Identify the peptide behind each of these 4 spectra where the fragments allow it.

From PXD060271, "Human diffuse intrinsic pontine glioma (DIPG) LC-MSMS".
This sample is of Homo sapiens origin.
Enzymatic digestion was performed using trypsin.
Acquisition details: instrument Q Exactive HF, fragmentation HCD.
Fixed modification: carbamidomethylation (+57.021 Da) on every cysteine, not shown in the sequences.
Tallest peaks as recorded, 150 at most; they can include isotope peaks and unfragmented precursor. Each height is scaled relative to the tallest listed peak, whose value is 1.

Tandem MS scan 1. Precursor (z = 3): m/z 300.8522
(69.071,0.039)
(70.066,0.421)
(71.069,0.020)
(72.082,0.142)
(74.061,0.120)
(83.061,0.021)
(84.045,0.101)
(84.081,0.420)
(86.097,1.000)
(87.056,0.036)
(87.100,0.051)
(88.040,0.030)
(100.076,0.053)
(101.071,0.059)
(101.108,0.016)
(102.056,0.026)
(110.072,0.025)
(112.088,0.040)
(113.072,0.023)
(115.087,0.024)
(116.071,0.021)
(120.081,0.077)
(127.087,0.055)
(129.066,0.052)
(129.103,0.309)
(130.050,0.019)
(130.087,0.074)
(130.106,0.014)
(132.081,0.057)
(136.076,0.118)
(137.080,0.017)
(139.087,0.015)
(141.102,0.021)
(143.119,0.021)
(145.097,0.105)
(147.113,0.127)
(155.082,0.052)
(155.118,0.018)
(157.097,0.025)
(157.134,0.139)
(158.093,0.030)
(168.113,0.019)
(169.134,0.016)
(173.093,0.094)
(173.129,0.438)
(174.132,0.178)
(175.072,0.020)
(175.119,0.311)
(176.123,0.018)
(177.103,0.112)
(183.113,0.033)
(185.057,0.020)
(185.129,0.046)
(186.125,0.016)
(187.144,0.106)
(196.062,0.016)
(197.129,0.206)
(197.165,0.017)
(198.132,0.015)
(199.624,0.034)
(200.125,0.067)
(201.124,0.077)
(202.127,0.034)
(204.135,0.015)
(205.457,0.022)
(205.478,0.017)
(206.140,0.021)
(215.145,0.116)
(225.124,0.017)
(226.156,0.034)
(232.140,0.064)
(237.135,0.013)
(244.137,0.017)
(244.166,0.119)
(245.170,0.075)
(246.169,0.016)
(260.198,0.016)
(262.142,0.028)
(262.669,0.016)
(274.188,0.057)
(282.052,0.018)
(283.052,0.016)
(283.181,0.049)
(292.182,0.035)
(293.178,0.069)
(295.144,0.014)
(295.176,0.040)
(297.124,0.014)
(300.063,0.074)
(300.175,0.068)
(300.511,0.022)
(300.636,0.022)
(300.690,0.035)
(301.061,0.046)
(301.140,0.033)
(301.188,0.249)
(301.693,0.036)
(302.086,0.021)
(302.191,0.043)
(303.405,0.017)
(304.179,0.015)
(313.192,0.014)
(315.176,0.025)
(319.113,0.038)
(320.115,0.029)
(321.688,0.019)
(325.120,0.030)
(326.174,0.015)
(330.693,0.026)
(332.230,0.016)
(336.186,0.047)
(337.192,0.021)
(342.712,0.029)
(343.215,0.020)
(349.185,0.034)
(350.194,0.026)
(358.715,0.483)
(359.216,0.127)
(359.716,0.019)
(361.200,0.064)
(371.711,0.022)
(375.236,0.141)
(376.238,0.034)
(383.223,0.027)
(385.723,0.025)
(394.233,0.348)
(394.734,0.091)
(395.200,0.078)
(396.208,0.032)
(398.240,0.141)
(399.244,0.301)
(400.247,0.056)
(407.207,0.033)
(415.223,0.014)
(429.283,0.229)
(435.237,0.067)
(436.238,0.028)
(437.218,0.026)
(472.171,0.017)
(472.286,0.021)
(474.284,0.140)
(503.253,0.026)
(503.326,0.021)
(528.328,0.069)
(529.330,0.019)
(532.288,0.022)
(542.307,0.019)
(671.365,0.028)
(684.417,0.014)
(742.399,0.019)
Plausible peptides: no reliable match

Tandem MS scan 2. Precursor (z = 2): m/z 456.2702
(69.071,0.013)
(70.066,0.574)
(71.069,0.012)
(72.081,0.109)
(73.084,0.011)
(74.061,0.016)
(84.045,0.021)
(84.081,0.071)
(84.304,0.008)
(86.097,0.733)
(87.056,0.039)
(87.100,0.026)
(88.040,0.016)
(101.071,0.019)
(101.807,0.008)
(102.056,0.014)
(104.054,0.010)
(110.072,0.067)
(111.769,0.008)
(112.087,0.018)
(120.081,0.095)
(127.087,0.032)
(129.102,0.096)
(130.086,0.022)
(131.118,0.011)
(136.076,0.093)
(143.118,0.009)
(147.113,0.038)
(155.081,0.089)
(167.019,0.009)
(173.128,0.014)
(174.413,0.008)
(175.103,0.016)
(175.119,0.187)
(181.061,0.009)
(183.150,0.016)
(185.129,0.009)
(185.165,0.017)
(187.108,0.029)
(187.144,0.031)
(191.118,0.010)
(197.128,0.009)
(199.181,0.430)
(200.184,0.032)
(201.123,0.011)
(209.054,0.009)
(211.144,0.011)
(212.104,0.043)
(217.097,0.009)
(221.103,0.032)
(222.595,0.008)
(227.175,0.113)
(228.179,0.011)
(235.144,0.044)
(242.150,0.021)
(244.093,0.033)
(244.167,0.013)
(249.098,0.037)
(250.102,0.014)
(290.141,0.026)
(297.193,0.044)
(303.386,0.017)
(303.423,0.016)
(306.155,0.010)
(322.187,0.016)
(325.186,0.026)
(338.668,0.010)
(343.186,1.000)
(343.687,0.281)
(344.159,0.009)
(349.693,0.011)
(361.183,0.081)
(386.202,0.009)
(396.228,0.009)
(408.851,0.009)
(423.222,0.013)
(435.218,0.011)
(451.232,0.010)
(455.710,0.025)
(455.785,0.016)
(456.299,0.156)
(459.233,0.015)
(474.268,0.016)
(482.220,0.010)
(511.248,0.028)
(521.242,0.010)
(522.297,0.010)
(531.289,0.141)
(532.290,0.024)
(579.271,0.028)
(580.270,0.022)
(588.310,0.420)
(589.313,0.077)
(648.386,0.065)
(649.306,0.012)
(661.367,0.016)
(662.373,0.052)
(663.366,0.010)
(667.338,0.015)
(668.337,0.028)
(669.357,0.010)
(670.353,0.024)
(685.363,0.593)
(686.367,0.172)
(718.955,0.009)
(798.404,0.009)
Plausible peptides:
1) IIPGGIADR (very strong)
Labelled peaks: 175.119 y1, 361.183 y3, 474.268 y4, 531.289 y5, 588.310 y6, 685.363 y7, 343.186 y7²⁺, 227.175 b2, 344.159 y3-NH3, 668.337 y7-NH3, 199.181 a2, 127.087 internal-PG-CO, 155.081 internal-PG, 183.150 internal-IP-CO, 185.129 internal-IA, 211.144 internal-IP, 212.104 internal-PGG, 242.150 internal-GIA, 325.186 internal-IPGG, 511.248 internal-PGGIAD, 70.066 immonium P, 86.097 immonium L/I, 88.040 immonium D, 112.087 immonium R-NH3, 71.069 immonium P isotope, 87.100 immonium L/I isotope, 200.184 a2 isotope, 228.179 b2 isotope, 343.687 y7²⁺ isotope, 532.290 y5 isotope, 589.313 y6 isotope, 686.367 y7 isotope

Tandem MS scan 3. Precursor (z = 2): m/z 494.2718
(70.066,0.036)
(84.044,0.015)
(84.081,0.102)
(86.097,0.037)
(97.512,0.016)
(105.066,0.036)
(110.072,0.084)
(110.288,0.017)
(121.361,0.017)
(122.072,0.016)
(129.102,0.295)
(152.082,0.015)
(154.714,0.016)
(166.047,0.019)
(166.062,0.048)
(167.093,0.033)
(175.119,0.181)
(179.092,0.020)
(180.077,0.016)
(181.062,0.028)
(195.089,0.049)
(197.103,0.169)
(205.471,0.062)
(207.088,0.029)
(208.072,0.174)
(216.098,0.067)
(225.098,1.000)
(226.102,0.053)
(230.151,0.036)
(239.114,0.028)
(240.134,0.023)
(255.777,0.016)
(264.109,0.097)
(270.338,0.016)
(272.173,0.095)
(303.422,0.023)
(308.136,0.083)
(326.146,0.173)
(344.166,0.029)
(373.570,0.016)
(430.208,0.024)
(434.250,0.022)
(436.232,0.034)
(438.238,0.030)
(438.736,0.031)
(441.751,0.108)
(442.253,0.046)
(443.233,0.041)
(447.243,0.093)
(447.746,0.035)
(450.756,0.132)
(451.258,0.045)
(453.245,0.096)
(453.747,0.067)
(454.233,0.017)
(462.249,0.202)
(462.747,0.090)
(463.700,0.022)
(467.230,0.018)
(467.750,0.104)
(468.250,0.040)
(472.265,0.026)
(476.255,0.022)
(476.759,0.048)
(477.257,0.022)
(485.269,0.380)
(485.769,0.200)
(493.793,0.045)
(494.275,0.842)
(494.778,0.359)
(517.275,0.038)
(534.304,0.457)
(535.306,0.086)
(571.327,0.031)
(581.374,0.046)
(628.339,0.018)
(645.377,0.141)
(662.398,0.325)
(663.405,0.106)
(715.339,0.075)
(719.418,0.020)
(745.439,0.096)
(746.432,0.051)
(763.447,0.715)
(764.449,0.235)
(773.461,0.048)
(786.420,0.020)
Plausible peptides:
1) SHTQIVFR (moderate)
Labelled peaks: 175.119 y1, 662.398 y5, 763.447 y6, 450.756 y7²⁺, 225.098 b2, 326.146 b3, 645.377 y5-NH3, 745.439 y6-H2O, 441.751 y7-H2O²⁺, 207.088 b2-H2O, 308.136 b3-H2O, 197.103 a2, 485.269 precursor-H2O²⁺, 494.275 precursor²⁺, 239.114 internal-HT, 84.044 immonium Q-NH3, 86.097 immonium L/I, 110.072 immonium H, 226.102 b2 isotope, 442.253 y7-H2O²⁺ isotope, 451.258 y7²⁺ isotope, 485.769 precursor-H2O²⁺ isotope, 494.778 precursor²⁺ isotope, 663.405 y5 isotope, 764.449 y6 isotope

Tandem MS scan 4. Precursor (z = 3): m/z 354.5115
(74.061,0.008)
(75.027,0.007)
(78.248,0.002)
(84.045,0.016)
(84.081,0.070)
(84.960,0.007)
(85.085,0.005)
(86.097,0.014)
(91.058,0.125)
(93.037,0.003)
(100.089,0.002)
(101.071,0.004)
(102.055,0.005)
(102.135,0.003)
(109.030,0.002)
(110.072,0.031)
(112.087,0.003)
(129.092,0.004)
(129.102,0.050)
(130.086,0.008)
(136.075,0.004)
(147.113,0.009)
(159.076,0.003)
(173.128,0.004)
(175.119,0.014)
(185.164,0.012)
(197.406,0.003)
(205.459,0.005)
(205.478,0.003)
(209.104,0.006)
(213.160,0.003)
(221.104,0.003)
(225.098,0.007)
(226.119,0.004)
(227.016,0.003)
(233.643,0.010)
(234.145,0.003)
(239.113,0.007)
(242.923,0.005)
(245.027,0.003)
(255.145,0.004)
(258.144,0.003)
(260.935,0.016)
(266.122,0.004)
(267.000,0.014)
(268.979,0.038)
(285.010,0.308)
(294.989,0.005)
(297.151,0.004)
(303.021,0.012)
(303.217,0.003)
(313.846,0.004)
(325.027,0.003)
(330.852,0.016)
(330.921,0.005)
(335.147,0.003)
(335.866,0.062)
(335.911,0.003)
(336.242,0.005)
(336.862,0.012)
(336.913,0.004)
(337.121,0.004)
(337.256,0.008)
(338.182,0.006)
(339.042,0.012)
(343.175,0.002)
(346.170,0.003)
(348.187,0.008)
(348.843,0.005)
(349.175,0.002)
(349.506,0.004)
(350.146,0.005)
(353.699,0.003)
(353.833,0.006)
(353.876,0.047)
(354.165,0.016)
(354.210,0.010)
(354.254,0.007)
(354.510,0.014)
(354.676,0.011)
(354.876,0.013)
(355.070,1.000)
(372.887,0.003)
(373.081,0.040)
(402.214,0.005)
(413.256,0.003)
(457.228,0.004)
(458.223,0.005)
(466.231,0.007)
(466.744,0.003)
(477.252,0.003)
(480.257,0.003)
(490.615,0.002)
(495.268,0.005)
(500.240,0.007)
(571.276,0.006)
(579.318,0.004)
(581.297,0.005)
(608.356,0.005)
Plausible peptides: unassigned